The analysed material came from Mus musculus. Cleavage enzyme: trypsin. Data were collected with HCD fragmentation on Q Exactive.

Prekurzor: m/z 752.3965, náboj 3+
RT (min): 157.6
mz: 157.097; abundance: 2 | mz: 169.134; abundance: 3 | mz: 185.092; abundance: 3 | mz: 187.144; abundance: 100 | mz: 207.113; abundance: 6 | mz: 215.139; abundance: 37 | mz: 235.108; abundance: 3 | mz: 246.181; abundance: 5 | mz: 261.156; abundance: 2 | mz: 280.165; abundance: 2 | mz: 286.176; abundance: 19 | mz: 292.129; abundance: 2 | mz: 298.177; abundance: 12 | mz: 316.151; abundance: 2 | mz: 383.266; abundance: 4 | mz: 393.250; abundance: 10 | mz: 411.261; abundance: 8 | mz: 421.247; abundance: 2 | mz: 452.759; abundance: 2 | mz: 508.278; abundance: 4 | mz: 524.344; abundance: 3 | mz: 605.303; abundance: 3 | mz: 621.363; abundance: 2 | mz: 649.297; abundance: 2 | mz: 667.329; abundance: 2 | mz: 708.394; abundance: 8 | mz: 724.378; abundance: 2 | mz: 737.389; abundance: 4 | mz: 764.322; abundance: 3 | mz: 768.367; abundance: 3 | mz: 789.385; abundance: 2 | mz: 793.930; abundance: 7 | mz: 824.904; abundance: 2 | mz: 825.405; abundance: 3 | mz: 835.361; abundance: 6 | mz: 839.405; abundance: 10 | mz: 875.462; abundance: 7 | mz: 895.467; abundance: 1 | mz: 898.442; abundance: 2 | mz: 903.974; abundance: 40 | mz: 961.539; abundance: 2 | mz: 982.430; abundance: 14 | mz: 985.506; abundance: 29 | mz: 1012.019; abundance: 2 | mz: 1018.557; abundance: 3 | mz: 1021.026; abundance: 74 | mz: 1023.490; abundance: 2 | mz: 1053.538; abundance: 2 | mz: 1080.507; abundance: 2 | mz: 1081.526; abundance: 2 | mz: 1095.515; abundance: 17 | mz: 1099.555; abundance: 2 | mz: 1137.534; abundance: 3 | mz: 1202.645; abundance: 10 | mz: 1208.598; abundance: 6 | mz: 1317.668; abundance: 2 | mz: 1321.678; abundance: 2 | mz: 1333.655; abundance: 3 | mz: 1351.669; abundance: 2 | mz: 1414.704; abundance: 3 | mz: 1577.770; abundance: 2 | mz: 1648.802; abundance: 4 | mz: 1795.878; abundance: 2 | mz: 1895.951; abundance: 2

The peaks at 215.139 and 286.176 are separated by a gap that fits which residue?
gap=71.037; residue=alanine (A); residue mass=71.037

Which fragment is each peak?
246.18 y_2 +VK, 393.25 y_3 +F, 508.28 y_4 +D, 621.36 y_5 +L, 708.39 y_6 +S, 452.76 y_8++ +PV, 961.54 y_9 +G, 1018.56 y_10 +G, 1202.65 y_12 +PS, 1317.67 y_13 +D, 737.39 y_14++ +R, 793.93 y_15++ +I, 875.46 y_16++ +Y, 903.97 y_17++ +G, 985.51 y_18++ +Y, 1021.03 y_19++ +A, 215.14 b_2 +TI, 286.18 b_3 +A, 1053.54 b_9, 1351.67 b_13, 895.47 y_17-NH3++, 1012.02 y_19-H2O++, 1333.66 b_13-H2O, 667.33 b_13-H2O++, 187.14 a_2, 157.10 internal PS-CO, 185.09 internal PS, 207.11 internal AY-CO, 235.11 internal AY, 292.13 internal AYG, 316.15 internal SLD

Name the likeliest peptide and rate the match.
TIAYGYIRDPSGGPVSLDFVK, probability 0.99

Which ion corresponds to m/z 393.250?
m/z 393.250 is identified as y_3, representing the last 3 residues (FVK), charge 1+.

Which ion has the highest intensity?
m/z 187.144 is labelled a_2, which refers to the first 2 residues (TI), charge 1+, minus CO.